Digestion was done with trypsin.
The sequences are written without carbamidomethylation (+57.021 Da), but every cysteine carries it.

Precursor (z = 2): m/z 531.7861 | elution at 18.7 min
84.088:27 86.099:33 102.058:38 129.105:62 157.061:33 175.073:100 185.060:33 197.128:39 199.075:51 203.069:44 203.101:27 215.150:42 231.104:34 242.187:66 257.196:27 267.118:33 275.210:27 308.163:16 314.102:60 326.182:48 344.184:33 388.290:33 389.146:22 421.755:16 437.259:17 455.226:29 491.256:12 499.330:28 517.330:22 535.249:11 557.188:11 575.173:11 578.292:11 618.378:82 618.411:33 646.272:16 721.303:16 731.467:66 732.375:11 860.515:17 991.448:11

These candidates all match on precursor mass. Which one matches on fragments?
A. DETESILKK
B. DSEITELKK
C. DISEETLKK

Choose B, DSEITELKK.

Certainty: 99%
Fragment ions:
- imm(L/I), 86.099
- a(2), 175.073
- b(2), 203.069
- y(2)-H2O, 257.196
- y(2), 275.210
- b(3)-H2O, 314.102
- int(EIT), 344.184
- y(3), 388.290
- y(7)-H2O^2, 421.755
- y(4)-H2O, 499.330
- y(4), 517.330
- y(5), 618.378
- y(6), 731.467
- y(7), 860.515